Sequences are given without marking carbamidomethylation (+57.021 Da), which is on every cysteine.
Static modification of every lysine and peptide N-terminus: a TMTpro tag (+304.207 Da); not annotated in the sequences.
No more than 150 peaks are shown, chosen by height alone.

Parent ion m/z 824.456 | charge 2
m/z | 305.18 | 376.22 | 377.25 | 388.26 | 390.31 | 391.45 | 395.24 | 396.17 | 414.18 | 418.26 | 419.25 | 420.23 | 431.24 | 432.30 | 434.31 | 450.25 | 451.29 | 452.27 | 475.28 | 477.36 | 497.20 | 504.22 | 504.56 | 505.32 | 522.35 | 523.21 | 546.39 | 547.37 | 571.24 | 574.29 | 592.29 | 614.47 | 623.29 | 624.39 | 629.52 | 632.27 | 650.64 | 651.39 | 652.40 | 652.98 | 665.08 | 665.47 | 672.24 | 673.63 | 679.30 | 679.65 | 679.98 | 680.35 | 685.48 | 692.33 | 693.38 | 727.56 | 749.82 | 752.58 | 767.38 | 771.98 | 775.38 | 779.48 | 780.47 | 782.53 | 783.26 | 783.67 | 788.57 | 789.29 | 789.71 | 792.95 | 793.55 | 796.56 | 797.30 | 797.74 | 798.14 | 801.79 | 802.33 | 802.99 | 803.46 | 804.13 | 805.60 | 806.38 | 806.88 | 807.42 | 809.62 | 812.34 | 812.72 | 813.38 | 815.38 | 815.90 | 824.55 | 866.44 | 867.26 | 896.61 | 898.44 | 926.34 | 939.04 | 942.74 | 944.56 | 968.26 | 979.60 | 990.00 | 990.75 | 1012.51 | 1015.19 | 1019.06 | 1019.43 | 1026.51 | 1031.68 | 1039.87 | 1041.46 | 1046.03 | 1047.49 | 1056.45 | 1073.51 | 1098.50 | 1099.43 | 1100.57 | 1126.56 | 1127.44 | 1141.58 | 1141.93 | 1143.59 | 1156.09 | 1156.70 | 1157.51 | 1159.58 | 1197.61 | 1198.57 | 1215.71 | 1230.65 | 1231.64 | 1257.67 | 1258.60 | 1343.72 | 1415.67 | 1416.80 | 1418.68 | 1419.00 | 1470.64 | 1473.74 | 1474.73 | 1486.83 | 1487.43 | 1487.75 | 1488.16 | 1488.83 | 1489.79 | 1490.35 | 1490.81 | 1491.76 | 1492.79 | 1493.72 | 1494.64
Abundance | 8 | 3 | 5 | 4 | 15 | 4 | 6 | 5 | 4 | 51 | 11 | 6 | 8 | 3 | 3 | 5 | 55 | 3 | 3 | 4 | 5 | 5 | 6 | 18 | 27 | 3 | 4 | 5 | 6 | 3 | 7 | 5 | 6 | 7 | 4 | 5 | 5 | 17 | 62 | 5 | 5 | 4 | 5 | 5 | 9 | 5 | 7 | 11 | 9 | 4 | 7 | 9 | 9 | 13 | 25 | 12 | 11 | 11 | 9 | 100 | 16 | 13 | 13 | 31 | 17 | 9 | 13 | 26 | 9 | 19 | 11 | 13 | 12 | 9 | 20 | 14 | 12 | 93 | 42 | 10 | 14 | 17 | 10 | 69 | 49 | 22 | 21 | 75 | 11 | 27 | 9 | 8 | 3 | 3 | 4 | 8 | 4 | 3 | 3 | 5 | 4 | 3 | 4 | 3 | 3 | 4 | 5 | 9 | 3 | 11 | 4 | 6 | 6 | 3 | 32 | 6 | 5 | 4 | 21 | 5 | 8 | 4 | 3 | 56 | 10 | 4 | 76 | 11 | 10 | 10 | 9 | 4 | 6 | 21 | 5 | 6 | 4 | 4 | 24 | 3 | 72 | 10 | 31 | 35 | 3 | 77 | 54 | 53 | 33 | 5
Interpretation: LSSCNPYAK
Chance of being right: 99%
Could also be: none found
Molecular formula: C60[13C]14H120N14[15N]4O21S
Theoretical neutral mass: 1646.8947 Da
Share of listed intensity explained: 31%
Cleavages seen: 8 of 8
Protein: Putative integral membrane protein (KY5_2710, A0A291Q851)
Protein's organism: Streptomyces formicae
Order not shown by the fragments: none
Fragment matches: 782.53 = y4, 1230.65 = y8, 866.44 = b5, 1197.61 = b8, 451.29 = y1, 418.26 = b1, 815.38 = precursor-18^2, 1126.56 = b7, 522.35 = y2, 896.61 = y5, 1143.59 = y7, 505.32 = b2, 390.31 = a1, 867.26 = b5 isotope, 1231.64 = y8 isotope, 419.25 = b1 isotope, 1056.45 = y6, 1198.57 = b8 isotope, 685.48 = y3, 592.29 = b3, 1127.44 = b7 isotope, 477.36 = a2, 434.31 = y1-17, 452.27 = y1 isotope, 523.21 = y2 isotope, 574.29 = b3-18

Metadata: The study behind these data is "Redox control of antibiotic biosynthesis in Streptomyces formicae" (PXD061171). Sample source (organism): Streptomyces formicae. Sample conditions: material: whole-cell biomass; medium: SFM agar; time: 5 days growth. Digestion of the proteins employed trypsin. Mass spectrometer: Orbitrap Eclipse. Fragmentation method: CID. Fragment masses are of low resolution, good to about 0.5 m/z.